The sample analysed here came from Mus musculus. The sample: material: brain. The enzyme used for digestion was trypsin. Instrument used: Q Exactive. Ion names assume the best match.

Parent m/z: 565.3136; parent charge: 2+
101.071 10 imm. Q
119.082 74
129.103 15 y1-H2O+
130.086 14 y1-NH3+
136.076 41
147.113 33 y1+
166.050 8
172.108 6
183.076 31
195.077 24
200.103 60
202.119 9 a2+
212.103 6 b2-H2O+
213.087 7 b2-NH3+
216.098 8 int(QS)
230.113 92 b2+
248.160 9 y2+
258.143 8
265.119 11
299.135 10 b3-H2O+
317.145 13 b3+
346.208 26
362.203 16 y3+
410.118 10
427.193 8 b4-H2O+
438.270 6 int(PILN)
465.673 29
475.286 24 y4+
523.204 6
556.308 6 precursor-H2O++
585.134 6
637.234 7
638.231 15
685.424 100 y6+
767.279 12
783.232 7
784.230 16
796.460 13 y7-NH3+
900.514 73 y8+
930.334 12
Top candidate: TQSQPILNTK
Match probability: 99%
Competing matches: n/a
Elemental formula: C48H84N14O17
Precursor error: -1.1 ppm
Taxon: Mus musculus
Measured neutral mass: 1128.613 Da